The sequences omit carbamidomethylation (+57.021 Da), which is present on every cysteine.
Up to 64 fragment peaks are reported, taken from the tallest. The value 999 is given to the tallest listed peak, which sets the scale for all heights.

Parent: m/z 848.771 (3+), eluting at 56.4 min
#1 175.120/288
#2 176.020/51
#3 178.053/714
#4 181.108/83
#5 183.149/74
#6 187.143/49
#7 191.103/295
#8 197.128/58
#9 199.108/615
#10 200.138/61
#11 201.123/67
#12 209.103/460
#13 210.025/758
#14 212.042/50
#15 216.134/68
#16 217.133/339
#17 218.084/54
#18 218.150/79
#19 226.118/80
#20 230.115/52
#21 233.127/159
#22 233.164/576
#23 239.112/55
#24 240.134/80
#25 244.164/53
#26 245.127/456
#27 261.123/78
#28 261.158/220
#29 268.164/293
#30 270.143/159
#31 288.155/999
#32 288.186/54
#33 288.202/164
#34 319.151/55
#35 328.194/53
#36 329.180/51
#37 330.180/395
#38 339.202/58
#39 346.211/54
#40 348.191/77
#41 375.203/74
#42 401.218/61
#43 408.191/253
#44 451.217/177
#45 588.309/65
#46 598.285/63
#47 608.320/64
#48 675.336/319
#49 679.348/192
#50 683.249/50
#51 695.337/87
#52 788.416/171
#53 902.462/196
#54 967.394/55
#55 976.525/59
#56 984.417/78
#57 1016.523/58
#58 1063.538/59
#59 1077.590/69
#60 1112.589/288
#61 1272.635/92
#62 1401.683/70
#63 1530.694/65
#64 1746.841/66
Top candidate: FLSAPGLLSKEECPLNLSGNELR
Probability: 0.99
Not ruled out: none in contention
PTMs: only the fixed ones
Formula: C111H182N30O36S
Explained intensity: 32%
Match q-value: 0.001
What each peak is: y1 (175.12), int(APG) (226.12), a2 (233.16), b2 (261.16), int(PGL) (268.16), y2 (288.20), b3-H2O (330.18), int(APGL) (339.20), b3 (348.19), b4-H2O (401.22), y5 (588.31), y6 (675.34), y7 (788.42), y8 (902.46), y19(2+) (1063.54), y10 (1112.59), y11 (1272.64), y12 (1401.68), y13 (1530.69)

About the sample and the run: The sample was prepared from Xenopus laevis. Formaldehyde cross-linked oocyte lysate, Sephacryl S400 size-exclusion, immunoprecipitation of void fractions, tryptic digestion, C18 Sep-Pak desalting; 90 min reversed-phase C18 gradient on Agilent 1200 HPLC with Q Exactive Plus. Conditions of this sample: material: oocyte lysate, cross-linked, size-exclusion void-volume fractions; time: stage II oocyte. The digest was prepared with trypsin.